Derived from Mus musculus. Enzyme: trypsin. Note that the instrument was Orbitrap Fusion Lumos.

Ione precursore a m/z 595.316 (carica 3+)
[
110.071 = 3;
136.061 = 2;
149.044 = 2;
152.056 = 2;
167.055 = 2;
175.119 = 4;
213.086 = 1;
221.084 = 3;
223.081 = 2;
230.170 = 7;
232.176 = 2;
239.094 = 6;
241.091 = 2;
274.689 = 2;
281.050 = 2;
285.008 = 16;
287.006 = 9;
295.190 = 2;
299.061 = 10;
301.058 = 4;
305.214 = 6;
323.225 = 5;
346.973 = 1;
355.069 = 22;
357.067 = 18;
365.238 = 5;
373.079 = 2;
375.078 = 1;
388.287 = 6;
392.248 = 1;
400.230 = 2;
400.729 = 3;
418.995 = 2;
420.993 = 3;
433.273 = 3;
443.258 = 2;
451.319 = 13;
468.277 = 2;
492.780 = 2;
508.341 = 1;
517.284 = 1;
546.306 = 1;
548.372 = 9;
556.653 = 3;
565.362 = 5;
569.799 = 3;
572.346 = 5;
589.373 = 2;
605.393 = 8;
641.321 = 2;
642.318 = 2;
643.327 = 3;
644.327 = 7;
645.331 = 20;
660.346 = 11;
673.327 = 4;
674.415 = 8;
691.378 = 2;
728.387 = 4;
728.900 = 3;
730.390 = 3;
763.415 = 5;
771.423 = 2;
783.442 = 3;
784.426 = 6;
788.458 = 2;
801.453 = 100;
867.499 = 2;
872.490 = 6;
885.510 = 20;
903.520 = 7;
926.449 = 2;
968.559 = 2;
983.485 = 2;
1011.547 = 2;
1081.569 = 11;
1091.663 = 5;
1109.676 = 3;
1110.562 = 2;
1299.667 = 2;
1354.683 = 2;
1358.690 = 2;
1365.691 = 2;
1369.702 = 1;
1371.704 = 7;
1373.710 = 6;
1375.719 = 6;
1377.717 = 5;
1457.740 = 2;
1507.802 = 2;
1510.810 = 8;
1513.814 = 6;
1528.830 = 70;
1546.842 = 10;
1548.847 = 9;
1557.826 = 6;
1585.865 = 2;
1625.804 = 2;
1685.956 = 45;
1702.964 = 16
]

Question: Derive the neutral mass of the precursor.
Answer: From (m/z − 1.00728) × 3 we get 1782.926 Da.

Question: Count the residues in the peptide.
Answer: The peptide has 10 residues.

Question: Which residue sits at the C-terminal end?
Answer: K, that is, lysine.

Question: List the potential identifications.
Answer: (tmtpro)-QRPDPNS(ph)GPK(tmtpro), very strong

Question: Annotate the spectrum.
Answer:
274.689	y(2)++
295.190	b(2)++
305.214	whole tag
433.273	b(1)
443.258	y(6)-H3PO4++
451.319	y(1)
548.372	y(2)
569.799	b(8)-H3PO4++
572.346	b(2)-NH3
589.373	b(2)
605.393	y(3)
674.415	y(4)-H3PO4
783.442	b(4)-H2O
784.426	b(4)-NH3
788.458	y(5)-H3PO4
801.453	b(4)
885.510	y(6)-H3PO4
983.485	y(6)
1081.569	b(7)-H3PO4

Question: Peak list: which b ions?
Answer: b1, b2 and b4.

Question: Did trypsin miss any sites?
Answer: Zero.

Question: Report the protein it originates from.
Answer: Solute carrier family 38 member 10 (Slc38a10, Q5I012), residues 985 to 994.